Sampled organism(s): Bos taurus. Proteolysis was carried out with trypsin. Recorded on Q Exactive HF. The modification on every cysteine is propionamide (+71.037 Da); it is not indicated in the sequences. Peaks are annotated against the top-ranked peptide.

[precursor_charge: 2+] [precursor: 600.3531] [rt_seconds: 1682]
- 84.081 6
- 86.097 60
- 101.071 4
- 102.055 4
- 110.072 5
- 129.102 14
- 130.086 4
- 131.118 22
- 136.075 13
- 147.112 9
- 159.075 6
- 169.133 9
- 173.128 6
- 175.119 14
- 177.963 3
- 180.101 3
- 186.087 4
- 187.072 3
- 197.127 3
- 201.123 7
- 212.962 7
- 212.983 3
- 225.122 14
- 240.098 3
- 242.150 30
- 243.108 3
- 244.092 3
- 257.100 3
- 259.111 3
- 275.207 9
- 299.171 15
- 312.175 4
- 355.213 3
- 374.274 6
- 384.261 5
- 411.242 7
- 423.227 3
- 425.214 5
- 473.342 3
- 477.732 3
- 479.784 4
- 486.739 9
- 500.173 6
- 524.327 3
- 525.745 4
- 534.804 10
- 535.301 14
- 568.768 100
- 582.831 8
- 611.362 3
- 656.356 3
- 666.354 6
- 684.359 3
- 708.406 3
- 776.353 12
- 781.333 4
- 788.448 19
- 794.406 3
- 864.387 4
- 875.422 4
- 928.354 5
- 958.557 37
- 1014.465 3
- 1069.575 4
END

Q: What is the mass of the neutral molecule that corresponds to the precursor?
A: It comes to 1198.692 Da, via (m/z − 1.00728) × 2.

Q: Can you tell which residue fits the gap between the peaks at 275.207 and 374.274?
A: It works out to 99.067, which fits valine (V) (residue mass 99.068).

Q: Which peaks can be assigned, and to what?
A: 147.112 y1 +K | 275.207 y2 +K | 374.274 y3 +V | 473.342 y4 +V | 788.448 y7 +GEE | 958.557 y9 +GI | 479.784 y9++ | 242.150 b2 +LQ | 299.171 b3 +G | 129.102 y1-H2O | 130.086 y1-NH3 | 1069.575 y10-NH3 | 534.804 y10-H2O++ | 535.301 y10-NH3++ | 225.122 b2-NH3 | 84.081 immonium K-NH3 | 86.097 immonium L/I | 101.071 immonium Q | 102.055 immonium E

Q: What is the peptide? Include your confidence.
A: LQGIGEEVVKK
ID confidence: firm

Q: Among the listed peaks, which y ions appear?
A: y1, y2, y3, y4, y7 and y9.

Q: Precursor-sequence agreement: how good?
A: Error in ppm: -0.4 (calculated m/z 600.3533).